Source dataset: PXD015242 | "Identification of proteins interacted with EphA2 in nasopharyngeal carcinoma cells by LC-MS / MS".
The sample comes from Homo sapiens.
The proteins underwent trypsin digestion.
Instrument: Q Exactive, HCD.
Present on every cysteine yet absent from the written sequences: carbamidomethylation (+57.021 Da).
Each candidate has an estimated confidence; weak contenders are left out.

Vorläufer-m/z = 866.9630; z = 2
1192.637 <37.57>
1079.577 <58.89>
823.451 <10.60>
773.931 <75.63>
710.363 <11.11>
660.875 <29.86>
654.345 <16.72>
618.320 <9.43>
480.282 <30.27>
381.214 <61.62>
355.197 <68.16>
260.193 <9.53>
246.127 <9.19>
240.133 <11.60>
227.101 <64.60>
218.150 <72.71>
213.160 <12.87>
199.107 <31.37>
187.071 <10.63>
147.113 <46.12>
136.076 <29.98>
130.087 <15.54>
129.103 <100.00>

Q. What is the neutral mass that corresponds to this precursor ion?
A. The value is 1731.911 Da, the product of (m/z − 1.00728) and 2.

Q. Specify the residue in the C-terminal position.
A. Lysine, written K.

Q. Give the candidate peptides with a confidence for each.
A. GEPEKLGQALTEVYAK [99%]

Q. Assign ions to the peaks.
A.
129.103	y1-H2O
773.931	y14++
218.150	y2
355.197	PEK internal
227.101	EP internal
381.214	y3
1079.577	y10
147.113	y1
1192.637	y11
199.107	EP-CO internal
480.282	y4
136.076	Imm-Y
660.875	y12++
654.345	b6
130.087	y1-NH3
710.363	y6
187.071	b2
823.451	y7
618.320	b12-H2O++

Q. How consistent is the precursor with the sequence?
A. The theoretical m/z is 866.9594, which gives an error of +4.1 ppm.

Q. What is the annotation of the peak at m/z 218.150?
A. That peak, m/z 218.150, is y2: the last 2 residues (AK), charge 1+.

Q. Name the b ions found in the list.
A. b2 and b6.